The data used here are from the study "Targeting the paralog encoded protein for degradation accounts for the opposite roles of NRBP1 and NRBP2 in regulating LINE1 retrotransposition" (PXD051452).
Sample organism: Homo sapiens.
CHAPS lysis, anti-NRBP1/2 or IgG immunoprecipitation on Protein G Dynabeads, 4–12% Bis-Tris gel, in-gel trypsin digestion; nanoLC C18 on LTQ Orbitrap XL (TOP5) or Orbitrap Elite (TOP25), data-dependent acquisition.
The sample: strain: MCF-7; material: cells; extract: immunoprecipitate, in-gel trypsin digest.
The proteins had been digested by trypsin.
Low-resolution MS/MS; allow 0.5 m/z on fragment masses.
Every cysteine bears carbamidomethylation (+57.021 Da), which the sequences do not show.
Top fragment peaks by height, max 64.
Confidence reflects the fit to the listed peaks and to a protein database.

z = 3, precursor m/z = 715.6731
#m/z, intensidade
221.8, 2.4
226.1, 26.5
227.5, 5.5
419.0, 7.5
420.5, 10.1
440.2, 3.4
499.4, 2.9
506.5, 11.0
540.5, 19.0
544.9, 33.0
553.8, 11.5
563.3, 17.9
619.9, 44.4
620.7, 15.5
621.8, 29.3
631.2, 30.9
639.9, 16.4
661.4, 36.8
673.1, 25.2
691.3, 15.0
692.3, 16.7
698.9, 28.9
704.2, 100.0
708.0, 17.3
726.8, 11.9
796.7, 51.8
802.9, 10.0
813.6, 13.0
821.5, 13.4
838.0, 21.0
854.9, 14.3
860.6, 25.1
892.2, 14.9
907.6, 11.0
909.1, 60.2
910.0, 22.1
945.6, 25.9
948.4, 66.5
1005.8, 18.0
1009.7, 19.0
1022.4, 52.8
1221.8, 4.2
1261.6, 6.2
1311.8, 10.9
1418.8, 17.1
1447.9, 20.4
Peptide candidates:
* EQAPKPSEQKDSEQGSGQSK (0.99)
PTMs: none; Calculated mass: 2143.9982 Da; Backbone bonds with an ion: 12 of 19; Precursor neutral mass: 2143.997 Da; Order not shown by the fragments: E1-A3, Q9-K10, S12-E13, G15-S16, Q18-K20
What each peak is: 419.0 = y4, 499.4 = y14+++, 563.3 = y6, 619.9 = b11++, 639.9 = y12++, 691.3 = y7, 704.2 = y13++, 796.7 = y15++, 854.9 = b16-H2O++, 860.6 = y16++, 892.2 = b17++, 907.6 = y9, 909.1 = y17++, 1022.4 = y10, 1261.6 = y12-NH3